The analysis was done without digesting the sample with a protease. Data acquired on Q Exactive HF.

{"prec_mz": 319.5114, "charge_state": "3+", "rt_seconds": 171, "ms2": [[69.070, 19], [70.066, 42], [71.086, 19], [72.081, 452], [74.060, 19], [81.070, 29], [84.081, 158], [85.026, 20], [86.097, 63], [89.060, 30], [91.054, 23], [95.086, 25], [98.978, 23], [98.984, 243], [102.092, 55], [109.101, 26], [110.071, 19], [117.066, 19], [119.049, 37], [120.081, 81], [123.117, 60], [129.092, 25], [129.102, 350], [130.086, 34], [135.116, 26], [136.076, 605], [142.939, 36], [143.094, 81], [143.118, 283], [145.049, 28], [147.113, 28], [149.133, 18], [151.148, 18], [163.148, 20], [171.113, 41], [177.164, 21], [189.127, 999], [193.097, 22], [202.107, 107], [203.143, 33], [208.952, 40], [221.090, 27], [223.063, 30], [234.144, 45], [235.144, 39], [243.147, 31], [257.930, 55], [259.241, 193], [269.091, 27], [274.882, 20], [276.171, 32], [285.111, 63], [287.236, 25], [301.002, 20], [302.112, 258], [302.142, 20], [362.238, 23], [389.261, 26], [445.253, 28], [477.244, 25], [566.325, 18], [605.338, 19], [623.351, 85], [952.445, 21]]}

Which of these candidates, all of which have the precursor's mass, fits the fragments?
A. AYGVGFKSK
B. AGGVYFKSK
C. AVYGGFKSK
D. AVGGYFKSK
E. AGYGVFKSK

AVYGGFKSK (C). The counts of b and y ions that match are 5 for A, 4 for B, 7 for C, 5 for D and 4 for E.

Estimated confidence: 0.99
Fragment assignments: y1 147.113; y1(2+) 74.060; y2 234.144; y3 362.238; y5 566.325; y6 623.351; b2 171.113; y1-18 129.102; y1-17 130.086; y6-18 605.338; a2 143.118; immonium V 72.081; immonium K-17 84.081; immonium F 120.081; immonium Y 136.076